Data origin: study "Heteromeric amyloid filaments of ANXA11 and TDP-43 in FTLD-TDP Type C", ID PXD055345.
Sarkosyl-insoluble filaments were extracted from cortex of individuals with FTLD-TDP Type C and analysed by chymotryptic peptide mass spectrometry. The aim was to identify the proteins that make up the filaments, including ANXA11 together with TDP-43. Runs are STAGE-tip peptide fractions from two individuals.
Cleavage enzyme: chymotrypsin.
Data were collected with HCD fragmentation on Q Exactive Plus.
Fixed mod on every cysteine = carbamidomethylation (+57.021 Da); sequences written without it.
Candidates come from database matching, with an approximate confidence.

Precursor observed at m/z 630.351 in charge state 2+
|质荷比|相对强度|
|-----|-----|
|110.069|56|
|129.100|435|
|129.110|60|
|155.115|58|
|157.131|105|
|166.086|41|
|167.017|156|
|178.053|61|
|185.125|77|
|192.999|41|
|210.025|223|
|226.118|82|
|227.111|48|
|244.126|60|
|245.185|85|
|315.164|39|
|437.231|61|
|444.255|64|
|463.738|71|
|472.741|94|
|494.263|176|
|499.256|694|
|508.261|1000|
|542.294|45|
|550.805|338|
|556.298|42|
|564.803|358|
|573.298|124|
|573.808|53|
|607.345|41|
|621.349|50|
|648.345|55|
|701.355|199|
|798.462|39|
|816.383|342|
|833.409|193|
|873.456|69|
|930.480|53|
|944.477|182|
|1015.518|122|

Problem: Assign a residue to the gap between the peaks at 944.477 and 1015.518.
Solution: The gap amounts to 71.041; the matching residue is alanine (A) at residue mass 71.037.

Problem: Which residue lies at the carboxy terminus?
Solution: Leucine or isoleucine, i.e. L/I.

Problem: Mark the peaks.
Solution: [(245.185, "y2+ +IL"), (444.255, "b4+"), (573.298, "b5+ +E"), (701.355, "b6+ +Q"), (816.383, "b7+ +D"), (944.477, "b8+ +K"), (472.741, "b8++"), (1015.518, "b9+ +A"), (508.261, "b9++"), (564.803, "b10++ +I"), (227.111, "b2-NH3+"), (463.738, "b8-H2O++"), (499.256, "b9-H2O++"), (621.349, "p-H2O++"), (315.164, "int(DKA)")]

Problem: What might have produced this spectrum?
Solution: {"SRVTEQDKAIL": 0.99}

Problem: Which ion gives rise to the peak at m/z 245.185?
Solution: The annotation at m/z 245.185 is y2+, which stands for the last 2 residues (IL), charge 1+.

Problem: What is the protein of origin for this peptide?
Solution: Charged multivesicular body protein 6 (CHMP6, Q96FZ7), residues 11 to 21.

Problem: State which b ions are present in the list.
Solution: b4, b5, b6, b7, b8, b9 and b10.

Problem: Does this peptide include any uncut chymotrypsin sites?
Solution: Zero missed sites.